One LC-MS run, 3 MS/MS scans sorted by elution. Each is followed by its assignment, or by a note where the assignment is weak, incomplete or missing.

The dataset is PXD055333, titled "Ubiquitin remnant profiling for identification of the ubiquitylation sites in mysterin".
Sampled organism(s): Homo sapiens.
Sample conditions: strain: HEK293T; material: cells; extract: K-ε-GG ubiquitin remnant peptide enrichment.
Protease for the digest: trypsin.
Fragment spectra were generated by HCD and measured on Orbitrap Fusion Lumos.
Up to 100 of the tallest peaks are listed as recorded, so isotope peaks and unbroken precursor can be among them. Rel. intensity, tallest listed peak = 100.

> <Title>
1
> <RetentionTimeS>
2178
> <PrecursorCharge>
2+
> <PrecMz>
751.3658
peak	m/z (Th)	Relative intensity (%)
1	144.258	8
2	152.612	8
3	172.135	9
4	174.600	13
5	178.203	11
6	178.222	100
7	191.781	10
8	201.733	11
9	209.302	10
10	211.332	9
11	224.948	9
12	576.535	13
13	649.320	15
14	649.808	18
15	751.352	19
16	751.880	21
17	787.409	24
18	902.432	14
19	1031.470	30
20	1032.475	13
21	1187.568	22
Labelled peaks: 649.320 -> y11-18^2+ | 649.808 -> y11-17^2+ | 787.409 -> y6 | 902.432 -> y7 | 1031.470 -> y8 | 1032.475 -> y8 isotope | 1187.568 -> y10
Rank 1: VSQGVEDGPDTK(+114.04)R - 90%
Observed mass: 1500.717 Da

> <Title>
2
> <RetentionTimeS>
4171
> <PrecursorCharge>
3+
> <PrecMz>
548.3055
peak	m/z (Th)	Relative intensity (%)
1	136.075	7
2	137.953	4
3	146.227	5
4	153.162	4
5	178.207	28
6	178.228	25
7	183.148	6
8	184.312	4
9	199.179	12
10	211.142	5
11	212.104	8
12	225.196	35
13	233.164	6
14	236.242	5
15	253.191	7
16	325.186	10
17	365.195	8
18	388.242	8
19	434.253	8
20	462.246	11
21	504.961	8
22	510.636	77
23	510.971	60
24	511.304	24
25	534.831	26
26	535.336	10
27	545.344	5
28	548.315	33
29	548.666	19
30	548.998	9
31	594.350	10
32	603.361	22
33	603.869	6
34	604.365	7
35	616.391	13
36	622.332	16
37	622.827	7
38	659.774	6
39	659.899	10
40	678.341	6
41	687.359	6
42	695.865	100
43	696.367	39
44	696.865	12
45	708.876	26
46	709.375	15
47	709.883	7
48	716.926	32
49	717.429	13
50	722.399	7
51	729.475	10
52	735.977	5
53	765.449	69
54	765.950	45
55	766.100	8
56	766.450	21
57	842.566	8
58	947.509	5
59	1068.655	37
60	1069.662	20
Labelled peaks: 534.831 -> y10^2+ | 535.336 -> y10^2+ isotope | 545.344 -> y5 | 729.475 -> y7 | 1068.655 -> y10 | 1069.662 -> y10 isotope
Rank 1: MLC(+57.02)AVLEPALNVKGK - 60%
Observed mass: 1641.895 Da

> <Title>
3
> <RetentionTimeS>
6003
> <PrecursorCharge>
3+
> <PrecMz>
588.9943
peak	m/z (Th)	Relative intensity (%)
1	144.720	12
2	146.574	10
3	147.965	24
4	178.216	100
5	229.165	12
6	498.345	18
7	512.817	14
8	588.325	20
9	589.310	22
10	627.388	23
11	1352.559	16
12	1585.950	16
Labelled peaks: 498.345 -> y4 | 627.388 -> y5
Rank 1: (-17.03)-QLAQIK(+114.04)EMVELPLR - 60%
Observed mass: 1763.961 Da